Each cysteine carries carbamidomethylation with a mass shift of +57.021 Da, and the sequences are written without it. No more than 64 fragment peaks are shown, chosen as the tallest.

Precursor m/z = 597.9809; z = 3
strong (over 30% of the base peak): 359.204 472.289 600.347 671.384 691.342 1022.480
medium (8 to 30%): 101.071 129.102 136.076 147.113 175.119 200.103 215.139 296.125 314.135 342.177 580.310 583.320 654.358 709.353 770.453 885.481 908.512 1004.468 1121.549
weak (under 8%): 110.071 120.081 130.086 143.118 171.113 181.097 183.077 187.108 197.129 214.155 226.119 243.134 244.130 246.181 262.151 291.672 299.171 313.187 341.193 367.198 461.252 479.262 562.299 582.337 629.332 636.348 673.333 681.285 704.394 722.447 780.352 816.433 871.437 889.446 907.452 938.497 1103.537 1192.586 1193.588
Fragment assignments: 101.071 imm. Q, 110.071 imm. H, 143.118 int VA-28, 171.113 int VA, 175.119 y1, 200.103 int AQ, 215.139 a2, 243.134 b2, 262.151 y2, 291.672 y5-18^2, 296.125 int PTD-18, 299.171 int VAQ, 313.187 int AQL, 314.135 int PTD, 341.193 y3-18, 342.177 y3-17, 359.204 y3, 461.252 b4-18, 472.289 y4, 479.262 b4, 562.299 b5-18, 580.310 b5, 582.337 y5-18, 583.320 y5-17, 600.347 y5, 654.358 y6-17, 671.384 y6, 691.342 b6-18, 709.353 b6, 770.453 y7, 885.481 y8, 889.446 b8-18, 907.452 b8, 1004.468 b9-18, 1022.480 b9, 1103.537 b10-18, 1121.549 b10, 1192.586 b11, 1193.588 b11 iso1
Match: ELVHTEPTDVAQLPSR
Confidence in the match: very high, 99%
Precursor mass error: +2.6 ppm | Observed mass: 1790.921 Da

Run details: Organism: Homo sapiens. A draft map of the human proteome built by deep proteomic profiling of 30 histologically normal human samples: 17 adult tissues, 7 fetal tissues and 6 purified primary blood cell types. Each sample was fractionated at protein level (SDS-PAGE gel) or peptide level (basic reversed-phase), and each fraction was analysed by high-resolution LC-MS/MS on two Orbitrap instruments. Recorded for this sample: clinical group: histologically normal; time: adult; material: CD4+ T cells; extract: basic reversed-phase peptide fractionation; method: basic reversed-phase fractionation, LTQ Orbitrap Velos; fraction: 17. Fragmentation technique: HCD.